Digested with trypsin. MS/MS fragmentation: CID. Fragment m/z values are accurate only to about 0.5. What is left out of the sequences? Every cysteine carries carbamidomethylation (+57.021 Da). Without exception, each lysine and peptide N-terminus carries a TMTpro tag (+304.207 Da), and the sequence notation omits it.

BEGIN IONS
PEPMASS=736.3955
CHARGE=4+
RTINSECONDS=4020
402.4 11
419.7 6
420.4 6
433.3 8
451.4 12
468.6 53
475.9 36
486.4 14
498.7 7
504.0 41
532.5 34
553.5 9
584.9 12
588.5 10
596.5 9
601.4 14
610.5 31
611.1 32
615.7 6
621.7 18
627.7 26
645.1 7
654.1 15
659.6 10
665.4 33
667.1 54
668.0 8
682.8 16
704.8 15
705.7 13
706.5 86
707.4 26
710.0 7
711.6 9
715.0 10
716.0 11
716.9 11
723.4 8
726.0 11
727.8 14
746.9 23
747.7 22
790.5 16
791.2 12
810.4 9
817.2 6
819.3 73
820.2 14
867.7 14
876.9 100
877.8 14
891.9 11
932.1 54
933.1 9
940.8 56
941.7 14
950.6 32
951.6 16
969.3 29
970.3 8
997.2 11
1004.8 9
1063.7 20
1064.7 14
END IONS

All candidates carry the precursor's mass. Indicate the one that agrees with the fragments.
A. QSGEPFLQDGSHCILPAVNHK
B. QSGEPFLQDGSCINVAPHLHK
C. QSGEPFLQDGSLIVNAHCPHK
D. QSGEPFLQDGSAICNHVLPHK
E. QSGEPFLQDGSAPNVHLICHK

Option B. Matched b and y fragment ions: 17 for A, 22 for B, 16 for C, 17 for D and 17 for E.

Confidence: 99%
Explained peaks: 433.3 is b1 | 451.4 is y1 | 468.6 is y5²⁺ | 498.7 is y10³⁺ | 504.0 is y6²⁺ | 588.5 is y2 | 610.5 is y8²⁺ | 665.4 is y15³⁺ | 667.1 is y9²⁺ | 706.5 is b4 | 707.4 is b4 M+1 | 726.0 is b11²⁺ | 746.9 is y10²⁺ or y17³⁺ | 790.5 is y11²⁺ | 819.3 is y12²⁺ | 876.9 is y13²⁺ | 940.8 is y14²⁺ | 950.6 is b6 | 951.6 is b6 M+1 | 969.3 is b15²⁺ | 997.2 is y15²⁺ | 1004.8 is b16²⁺ | 1063.7 is b7 | 1064.7 is b7 M+1